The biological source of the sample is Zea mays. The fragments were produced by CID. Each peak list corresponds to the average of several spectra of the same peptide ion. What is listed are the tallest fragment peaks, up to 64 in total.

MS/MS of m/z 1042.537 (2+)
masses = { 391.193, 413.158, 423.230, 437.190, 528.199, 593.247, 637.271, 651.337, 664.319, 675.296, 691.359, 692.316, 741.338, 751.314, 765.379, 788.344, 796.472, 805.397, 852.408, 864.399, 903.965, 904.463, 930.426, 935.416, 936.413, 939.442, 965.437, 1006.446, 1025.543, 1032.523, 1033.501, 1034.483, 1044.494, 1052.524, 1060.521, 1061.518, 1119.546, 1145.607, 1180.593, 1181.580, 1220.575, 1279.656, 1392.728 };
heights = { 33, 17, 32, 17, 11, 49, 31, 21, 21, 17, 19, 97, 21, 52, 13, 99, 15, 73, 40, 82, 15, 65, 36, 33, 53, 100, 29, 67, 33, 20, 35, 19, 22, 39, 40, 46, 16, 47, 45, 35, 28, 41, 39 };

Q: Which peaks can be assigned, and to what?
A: 423.230 is y3; 651.337 is y5; 765.379 is y6; 852.408 is y7; 939.442 is y8; 1052.524 is y9; 1279.656 is y11; 1392.728 is y12; 903.965 is y16^2; 391.193 is b3; 593.247 is b5; 692.316 is b6; 805.397 is b7; 904.463 is b8; 1032.523 is b9; 1145.607 is b10; 675.296 is b6-NH3; 664.319 is a6

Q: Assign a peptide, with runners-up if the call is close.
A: NYISDVIVQLSSNEVTFR (99%)

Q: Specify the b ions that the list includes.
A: b3, b5, b6, b7, b8, b9 and b10.